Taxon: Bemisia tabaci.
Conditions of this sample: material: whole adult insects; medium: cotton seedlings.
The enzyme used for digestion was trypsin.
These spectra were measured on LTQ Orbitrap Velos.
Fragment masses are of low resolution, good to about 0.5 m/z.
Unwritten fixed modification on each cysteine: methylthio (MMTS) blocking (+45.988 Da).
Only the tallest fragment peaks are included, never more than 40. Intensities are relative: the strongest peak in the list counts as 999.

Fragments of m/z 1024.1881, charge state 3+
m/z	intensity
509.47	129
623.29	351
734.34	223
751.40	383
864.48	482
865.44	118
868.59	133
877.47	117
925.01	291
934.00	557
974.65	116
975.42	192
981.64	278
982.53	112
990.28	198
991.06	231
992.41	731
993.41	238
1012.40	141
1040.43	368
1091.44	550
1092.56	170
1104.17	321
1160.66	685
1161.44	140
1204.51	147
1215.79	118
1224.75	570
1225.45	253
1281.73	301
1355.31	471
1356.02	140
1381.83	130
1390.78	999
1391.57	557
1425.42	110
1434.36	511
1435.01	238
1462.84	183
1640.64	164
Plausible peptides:
- MSDLSTVYEHLSYINLLVQLQNFASGK 99%
Molecular formula: C138H216N34O43S
Explained intensity: 82%
Backbone bonds with an ion: 13 of 26
Precursor neutral mass: 3069.542 Da
Residues the ladder does not order: M1-V7, Y8-N15
Ion assignments:
509.47	129	?
623.29	351	y6
734.34	223	b7
751.40	383	y7
864.48	482	y8
865.44	118	y8+i
868.59	133	b15-H2O^2
877.47	117	b15^2
925.01	291	b16-H2O^2
934.00	557	b16^2
974.65	116	?
975.42	192	y9-NH3
981.64	278	b17-H2O^2
982.53	112	?
990.28	198	b17^2
991.06	231	?
992.41	731	y9
993.41	238	y9+i
1012.40	141	?
1040.43	368	b18^2
1091.44	550	y10
1092.56	170	y10+i
1104.17	321	b19^2
1160.66	685	b20^2
1161.44	140	?
1204.51	147	y11
1215.79	118	b21-H2O^2
1224.75	570	b21^2
1225.45	253	?
1281.73	301	b22^2
1355.31	471	b23^2
1356.02	140	?
1381.83	130	b24-H2O^2
1390.78	999	b24^2
1391.57	557	?
1425.42	110	b25-H2O^2
1434.36	511	b25^2
1435.01	238	?
1462.84	183	b26^2
1640.64	164	?